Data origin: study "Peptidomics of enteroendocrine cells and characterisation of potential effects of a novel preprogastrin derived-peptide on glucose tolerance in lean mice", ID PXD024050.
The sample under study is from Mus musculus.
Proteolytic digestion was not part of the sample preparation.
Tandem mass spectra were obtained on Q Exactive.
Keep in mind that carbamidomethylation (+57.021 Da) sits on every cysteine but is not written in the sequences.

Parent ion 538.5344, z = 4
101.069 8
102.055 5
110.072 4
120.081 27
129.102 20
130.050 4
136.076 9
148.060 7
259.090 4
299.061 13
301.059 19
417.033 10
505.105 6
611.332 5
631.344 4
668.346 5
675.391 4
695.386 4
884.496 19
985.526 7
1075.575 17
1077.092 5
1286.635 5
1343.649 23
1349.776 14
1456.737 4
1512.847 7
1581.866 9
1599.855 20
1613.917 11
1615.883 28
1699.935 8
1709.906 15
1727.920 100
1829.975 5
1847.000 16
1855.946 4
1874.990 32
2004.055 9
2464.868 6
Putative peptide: NPDRVLIGGDETPEGQKAVR, probability 90%
Modifications: none
Molecular formula: C90H151N29O32
Error: +0.2 ppm
Bond coverage: 5 of 19
Order not fixed by the main ion series: N1-L6, G9-E11, P13-R20
Labelled peaks:
101.069	Imm-Q
102.055	Imm-E
695.386	b6
884.496	y8
985.526	y9
1286.635	y12
1343.649	y13
1456.737	y14